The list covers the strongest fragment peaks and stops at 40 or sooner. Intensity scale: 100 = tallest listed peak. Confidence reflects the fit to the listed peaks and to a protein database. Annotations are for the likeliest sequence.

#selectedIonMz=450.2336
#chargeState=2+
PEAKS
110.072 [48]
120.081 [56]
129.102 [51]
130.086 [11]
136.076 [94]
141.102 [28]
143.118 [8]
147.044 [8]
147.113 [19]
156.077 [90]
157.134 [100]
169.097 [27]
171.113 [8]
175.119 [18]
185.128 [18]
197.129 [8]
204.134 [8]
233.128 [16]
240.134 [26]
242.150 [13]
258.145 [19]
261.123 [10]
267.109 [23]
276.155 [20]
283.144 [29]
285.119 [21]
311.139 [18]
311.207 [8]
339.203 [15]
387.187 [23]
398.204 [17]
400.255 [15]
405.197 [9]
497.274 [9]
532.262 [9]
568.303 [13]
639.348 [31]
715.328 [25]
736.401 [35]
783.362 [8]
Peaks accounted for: y1 +H = 156.077 | y2 +E = 285.119 | y3 +L = 398.204 | y4 +V = 497.274 | y5 +A = 568.303 | y6 +A = 639.348 | y7 +P = 736.401 | b2 +YP = 261.123 | y2-H2O = 267.109 | y4-H2O²⁺ = 240.134 | a2 = 233.128 | int(PA-CO) = 141.102 | int(AV-CO) = 143.118 | int(PA) = 169.097 | int(AV) = 171.113 | int(AAV) = 242.150 | int(PAAV) = 339.203 | imm. H = 110.072 | imm. Y = 136.076
Assignment: YPAAVLEH
Posterior probability: 99%
Elemental formula: C42H62N10O12
Error: -2.5 ppm
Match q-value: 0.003
Residues whose order the peaks leave open: none

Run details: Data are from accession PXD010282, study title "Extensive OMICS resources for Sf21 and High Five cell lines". Organisms in this study: Spodoptera frugiperda and Trichoplusia ni. Sample conditions: strain: Sf21; material: cells; extract: tryptic peptides, high pH reversed-phase prefractionated; method: MaxQuant Andromeda peak list, HCD FTMS. enzyme=trypsin. Note that fragments of known charge are reported as if singly charged.